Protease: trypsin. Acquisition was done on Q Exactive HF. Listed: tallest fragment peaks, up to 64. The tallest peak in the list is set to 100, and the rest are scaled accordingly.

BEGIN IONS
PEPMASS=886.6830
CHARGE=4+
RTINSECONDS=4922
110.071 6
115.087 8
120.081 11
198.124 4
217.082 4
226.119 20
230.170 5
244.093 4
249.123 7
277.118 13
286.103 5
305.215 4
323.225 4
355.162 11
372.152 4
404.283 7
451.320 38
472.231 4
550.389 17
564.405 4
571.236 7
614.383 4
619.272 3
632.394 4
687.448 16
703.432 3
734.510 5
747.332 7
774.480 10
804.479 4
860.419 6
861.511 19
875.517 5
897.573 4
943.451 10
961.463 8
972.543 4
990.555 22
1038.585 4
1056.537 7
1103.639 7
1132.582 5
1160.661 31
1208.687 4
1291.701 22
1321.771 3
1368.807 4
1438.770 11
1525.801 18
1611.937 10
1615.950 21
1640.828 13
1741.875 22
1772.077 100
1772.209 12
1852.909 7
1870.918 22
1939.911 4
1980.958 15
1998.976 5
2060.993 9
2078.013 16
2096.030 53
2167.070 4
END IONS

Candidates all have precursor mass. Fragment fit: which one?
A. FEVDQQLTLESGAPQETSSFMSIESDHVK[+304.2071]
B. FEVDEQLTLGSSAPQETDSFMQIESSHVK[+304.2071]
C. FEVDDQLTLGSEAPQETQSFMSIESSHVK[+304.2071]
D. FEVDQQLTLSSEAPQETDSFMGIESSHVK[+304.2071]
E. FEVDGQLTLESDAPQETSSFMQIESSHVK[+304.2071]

(D)
Matched fragment ions of the b and y series: 8 for A, 9 for B, 8 for C, 22 for D and 8 for E.

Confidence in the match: 99%
Peak labels: 110.071 (imm H); 120.081 (imm F); 198.124 (PQ-28 internal); 217.082 (SE internal); 226.119 (PQ internal); 244.093 (DQ internal); 249.123 (a2); 277.118 (b2); 305.215 (tag ion); 355.162 (PQE internal); 372.152 (DQQ internal); 451.320 (y1); 550.389 (y2); 571.236 (PQETD internal); 619.272 (b5); 687.448 (y3); 747.332 (b6); 774.480 (y4); 860.419 (b7); 861.511 (y5); 943.451 (b8-18); 961.463 (b8); 972.543 (y6-18); 990.555 (y6); 1056.537 (b9-18); 1103.639 (y7); 1160.661 (y8); 1291.701 (y9); 1438.770 (y10); 1525.801 (y11); 1640.828 (y12); 1741.875 (y13); 1852.909 (y14-18); 1870.918 (y14); 1980.958 (y15-18); 1998.976 (y15); 2078.013 (y16-18); 2096.030 (y16); 2167.070 (y17)